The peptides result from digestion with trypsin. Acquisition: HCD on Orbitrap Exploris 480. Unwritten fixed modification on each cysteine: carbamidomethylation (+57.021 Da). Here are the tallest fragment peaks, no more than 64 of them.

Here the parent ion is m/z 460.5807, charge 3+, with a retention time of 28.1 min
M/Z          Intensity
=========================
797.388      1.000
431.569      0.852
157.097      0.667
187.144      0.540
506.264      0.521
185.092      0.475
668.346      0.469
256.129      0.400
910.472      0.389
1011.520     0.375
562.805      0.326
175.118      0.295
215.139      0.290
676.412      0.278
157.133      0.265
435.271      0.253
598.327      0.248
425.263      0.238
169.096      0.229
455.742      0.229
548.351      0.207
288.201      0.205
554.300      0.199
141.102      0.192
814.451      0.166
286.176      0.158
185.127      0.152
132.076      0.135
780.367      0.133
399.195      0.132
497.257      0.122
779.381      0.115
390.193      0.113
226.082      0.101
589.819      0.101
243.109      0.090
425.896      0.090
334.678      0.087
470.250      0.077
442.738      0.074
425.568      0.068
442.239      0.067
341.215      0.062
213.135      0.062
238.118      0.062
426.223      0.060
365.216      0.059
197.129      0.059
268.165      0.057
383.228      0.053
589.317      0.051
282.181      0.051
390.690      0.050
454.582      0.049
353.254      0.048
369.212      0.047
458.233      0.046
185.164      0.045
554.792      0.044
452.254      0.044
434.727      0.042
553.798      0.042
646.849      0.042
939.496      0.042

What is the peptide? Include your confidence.
SPALTIENEHIR
Certainty: secure, 99%
Not ruled out: nothing close

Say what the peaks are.
141.102,int PA-CO
157.097,a2
157.133,int AL-CO
169.096,int PA
175.118,y1
185.092,b2
185.127,int AL
187.144,int LT-CO
197.129,int LT-H2O
213.135,y3^2
215.139,int LT
238.118,b3-H2O
256.129,b3
268.165,int ALT-H2O
282.181,int PAL
286.176,int ALT
288.201,y2
334.678,y5^2
341.215,a4
369.212,b4
383.228,int PALT
390.193,y6-H2O^2
399.195,y6^2
425.263,y3
431.569,y11^3
452.254,b5-H2O
455.742,y7^2
497.257,y8-H2O^2
506.264,y8^2
553.798,y9-H2O^2
554.300,y4
562.805,y9^2
589.317,y10-H2O^2
598.327,y10^2
646.849,y11^2
668.346,y5
779.381,y6-H2O
780.367,y6-NH3
797.388,y6
910.472,y7
1011.520,y8